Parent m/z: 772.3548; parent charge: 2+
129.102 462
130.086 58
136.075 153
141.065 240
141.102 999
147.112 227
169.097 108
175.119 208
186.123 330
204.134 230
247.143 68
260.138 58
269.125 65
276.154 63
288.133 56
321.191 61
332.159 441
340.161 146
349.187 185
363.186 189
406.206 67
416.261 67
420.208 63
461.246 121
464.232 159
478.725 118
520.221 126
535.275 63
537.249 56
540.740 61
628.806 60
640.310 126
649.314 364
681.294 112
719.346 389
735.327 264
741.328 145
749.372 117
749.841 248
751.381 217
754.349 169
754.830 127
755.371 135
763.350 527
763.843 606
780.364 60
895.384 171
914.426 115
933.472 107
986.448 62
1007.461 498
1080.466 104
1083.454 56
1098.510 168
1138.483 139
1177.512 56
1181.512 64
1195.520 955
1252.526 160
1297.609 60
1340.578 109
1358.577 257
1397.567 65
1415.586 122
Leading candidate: [+57.0215]-KYGMGSVDNATSEK
Confidence in the match: 0.50
Other possibilities: K[+57.0215]YGMGSVDNATSEK - 0.40
Positional isomers that this scan does not fully resolve.
Precursor neutral mass: 1542.695 Da
Explained peaks for the leading candidate:
129.102 462 y1-H2O
130.086 58 y1-NH3
136.075 153 imm(Y)
141.065 240 ?
141.102 999 ?
147.112 227 y1
169.097 108 ?
175.119 208 ?
186.123 330 b1
204.134 230 ?
247.143 68 ?
260.138 58 ?
269.125 65 ?
276.154 63 y2
288.133 56 ?
321.191 61 a2
332.159 441 b2-NH3
340.161 146 ?
349.187 185 b2
363.186 189 y3
406.206 67 b3
416.261 67 ?
420.208 63 ?
461.246 121 ?
464.232 159 y4
478.725 118 ?
520.221 126 b4-NH3
535.275 63 y5
537.249 56 b4
540.740 61 b10++
628.806 60 ?
640.310 126 ?
649.314 364 y6
681.294 112 b6
719.346 389 ?
735.327 264 ?
741.328 145 ?
749.372 117 ?
749.841 248 ?
751.381 217 ?
754.349 169 ?
754.830 127 ?
755.371 135 ?
763.350 527 prec-H2O++
763.843 606 prec-NH3++
780.364 60 b7
895.384 171 b8
914.426 115 ?
933.472 107 ?
986.448 62 ?
1007.461 498 y10
1080.466 104 b10
1083.454 56 ?
1098.510 168 ?
1138.483 139 y11
1177.512 56 y12-H2O
1181.512 64 b11
1195.520 955 y12
1252.526 160 ?
1297.609 60 ?
1340.578 109 y13-H2O
1358.577 257 y13
1397.567 65 b13
1415.586 122 ?

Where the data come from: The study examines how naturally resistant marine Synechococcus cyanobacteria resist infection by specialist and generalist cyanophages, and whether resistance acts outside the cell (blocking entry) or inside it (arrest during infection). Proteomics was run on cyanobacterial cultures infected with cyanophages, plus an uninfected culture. Recorded for this sample: organism: Synechococcus; treatment: cyanophage infection. Digested with trypsin. Instrument used: Q Exactive. Fragmentation used: HCD.